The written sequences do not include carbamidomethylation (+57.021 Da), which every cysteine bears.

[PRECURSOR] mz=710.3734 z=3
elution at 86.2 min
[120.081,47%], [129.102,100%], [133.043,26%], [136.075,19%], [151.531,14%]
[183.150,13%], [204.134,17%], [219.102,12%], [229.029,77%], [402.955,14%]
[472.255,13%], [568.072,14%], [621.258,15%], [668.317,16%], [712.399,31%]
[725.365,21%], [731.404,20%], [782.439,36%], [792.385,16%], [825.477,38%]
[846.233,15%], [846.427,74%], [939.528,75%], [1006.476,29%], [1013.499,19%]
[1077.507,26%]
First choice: KQAIVGDINIACPGM[Oxidation]LDLKG (90%)
Modified residues: oxidation on M15 | Intensity explained: 50% | Bonds covered: 7 of 19 | Protein match: Acyl-CoA-binding domain-containing protein 7 (ACBD7, Q8N6N7) | Neutral mass: 2128.098 Da | Order not shown by the fragments: K1-D7, P13-L18, K19-G20
Peak assignments: 120.08 [b2-H2O^2] | 133.04 [immonium C(cam)] | 204.13 [y2] | 712.40 [b7] | 782.44 [y8-CH4SO] | 825.48 [b8] | 846.43 [y8] | 939.53 [b9] | 1006.48 [y9] | 1077.51 [y10]

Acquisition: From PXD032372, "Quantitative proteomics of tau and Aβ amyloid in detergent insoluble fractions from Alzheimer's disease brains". The sample was sourced from Homo sapiens. Sample details: material: frontal cortex; clinical group: Alzheimer's disease. Proteins were digested with Lys-N. Data were collected with HCD fragmentation on Orbitrap Eclipse.